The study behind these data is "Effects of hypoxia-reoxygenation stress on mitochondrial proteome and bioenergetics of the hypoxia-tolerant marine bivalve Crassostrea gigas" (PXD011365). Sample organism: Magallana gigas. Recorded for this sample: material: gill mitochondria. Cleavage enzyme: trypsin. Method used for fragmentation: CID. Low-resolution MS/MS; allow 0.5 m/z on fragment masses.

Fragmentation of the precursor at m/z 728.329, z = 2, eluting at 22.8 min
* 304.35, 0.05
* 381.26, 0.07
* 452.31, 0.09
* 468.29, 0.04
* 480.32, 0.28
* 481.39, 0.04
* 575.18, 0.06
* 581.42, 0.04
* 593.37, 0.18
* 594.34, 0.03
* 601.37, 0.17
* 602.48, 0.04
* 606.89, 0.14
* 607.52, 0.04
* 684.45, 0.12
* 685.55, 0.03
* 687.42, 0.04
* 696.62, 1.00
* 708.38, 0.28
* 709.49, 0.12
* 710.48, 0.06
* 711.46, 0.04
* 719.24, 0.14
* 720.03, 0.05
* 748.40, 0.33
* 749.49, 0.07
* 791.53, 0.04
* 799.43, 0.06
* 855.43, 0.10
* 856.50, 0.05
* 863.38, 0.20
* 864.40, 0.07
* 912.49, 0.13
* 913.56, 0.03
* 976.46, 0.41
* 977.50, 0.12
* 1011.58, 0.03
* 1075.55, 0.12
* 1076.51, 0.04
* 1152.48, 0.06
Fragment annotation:
| m/z | ion |
|---|---|
| 304.35 | y2 |
| 601.37 | y5 |
| 748.40 | y6 |
| 863.38 | y7 |
| 976.46 | y8 |
| 1075.55 | y9 |
| 606.89 | y10 2+ |
| 381.26 | b4 |
| 480.32 | b5 |
| 593.37 | b6 |
| 708.38 | b7 |
| 855.43 | b8 |
| 1152.48 | b11 |
| 452.31 | a5 |
| 719.24 | parent-H2O 2+ |
| 481.39 | b5 isotope |
| 594.34 | b6 isotope |
| 602.48 | y5 isotope |
| 709.49 | b7 isotope |
| 749.49 | y6 isotope |
| 856.50 | b8 isotope |
| 864.40 | y7 isotope |
| 977.50 | y8 isotope |
| 1076.51 | y9 isotope |
Candidates, best first:
#1 GGEHVIDM(ox)PAEER: 0.99
Neutral mass: 1454.643 Da
Residues the ladder does not order: G1-E3, P9-E11, E12-R13